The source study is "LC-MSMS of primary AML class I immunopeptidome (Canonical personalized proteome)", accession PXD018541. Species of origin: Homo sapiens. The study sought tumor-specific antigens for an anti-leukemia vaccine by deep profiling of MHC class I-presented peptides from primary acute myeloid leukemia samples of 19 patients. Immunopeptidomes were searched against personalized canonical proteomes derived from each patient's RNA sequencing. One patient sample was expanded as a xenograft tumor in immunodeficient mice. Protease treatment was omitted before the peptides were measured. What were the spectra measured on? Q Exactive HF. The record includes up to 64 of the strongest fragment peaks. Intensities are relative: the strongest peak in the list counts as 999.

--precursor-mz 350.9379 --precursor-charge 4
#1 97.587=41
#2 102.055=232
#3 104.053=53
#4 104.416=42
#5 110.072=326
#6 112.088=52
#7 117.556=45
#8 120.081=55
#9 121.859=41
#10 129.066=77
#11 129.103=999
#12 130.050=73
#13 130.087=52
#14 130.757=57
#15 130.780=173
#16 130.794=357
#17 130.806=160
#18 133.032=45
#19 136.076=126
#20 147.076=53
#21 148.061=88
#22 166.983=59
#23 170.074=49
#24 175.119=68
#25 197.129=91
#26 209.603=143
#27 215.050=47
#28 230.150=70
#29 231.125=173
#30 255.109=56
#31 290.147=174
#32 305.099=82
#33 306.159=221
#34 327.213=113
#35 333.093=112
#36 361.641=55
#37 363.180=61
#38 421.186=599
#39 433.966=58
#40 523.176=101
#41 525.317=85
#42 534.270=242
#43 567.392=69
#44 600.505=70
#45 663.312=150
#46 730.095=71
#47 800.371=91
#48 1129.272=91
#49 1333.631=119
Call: KTKDKHEIDRM
Confidence: 99%
Elemental formula: C58H101N19O19S | Monoisotopic mass: 1399.7242 Da | Precursor mass error: -1.2 ppm | Share of listed intensity explained: 31% | Backbone bonds with an ion: 6 of 10 | Observed mass: 1399.722 Da
Fragment matches:
102.055 imm. E
104.053 imm. M
110.072 imm. H
112.088 imm. R-NH3
230.150 b2
306.159 y2
421.186 y3
534.270 y4
663.312 y5
800.371 y6